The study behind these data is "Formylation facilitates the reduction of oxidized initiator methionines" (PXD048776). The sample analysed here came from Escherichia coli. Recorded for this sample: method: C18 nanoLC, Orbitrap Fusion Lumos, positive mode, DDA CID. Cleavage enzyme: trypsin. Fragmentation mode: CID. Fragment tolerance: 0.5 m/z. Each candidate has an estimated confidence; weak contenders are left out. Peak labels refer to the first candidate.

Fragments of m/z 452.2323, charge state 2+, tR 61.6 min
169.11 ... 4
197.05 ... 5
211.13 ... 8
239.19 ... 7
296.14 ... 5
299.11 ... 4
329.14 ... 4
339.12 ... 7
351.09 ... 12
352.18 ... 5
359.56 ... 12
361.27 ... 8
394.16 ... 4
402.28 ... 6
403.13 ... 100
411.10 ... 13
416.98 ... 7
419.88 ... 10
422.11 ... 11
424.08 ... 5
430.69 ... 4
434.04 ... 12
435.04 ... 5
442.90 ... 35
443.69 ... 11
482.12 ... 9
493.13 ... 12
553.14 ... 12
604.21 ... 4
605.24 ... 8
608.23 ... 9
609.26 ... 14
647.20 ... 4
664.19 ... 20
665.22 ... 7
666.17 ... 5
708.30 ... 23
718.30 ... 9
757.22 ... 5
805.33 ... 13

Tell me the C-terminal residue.
The residue is lysine (K).

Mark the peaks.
{"b3": 296.14, "y3": 351.09, "y7++": 361.27, "b4-NH3": 394.16, "b4": 411.10, "y4": 422.11, "precursor-H2O++": 442.90, "b5": 482.12, "y5": 493.13, "b6": 553.14, "y6": 608.23, "b8": 757.22}

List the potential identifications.
[-17.0265]-QALDAAGFK (confident, 99%)

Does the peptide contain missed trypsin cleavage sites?
None present.

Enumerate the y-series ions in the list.
y3, y4, y5, y6 and y7.

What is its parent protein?
Delta-aminolevulinic acid dehydratase (hemB, P0ACB2), residues 177 to 185.